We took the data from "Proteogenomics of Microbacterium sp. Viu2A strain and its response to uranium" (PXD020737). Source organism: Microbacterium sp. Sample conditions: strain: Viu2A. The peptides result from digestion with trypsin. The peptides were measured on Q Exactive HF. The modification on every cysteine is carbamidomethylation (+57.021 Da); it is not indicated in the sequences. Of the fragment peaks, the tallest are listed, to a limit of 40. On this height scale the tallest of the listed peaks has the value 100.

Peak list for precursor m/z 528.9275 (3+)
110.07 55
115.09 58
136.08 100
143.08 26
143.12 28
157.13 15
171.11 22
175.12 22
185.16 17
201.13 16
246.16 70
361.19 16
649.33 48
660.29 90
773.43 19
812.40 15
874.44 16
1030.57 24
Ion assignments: 110.07 is H immonium, 136.08 is Y immonium, 175.12 is y1, 246.16 is y2, 361.19 is y3, 649.33 is b6, 660.29 is y6, 812.40 is b7
Ranking:
  HVDSPLYLPSDDAR: 90%
Mods: none
Molecular formula: C69H105N19O24
Calculated mass: 1583.7580 Da
Precursor mass error: +1.7 ppm
Bonds covered: 6 of 13
Measured neutral mass: 1583.761 Da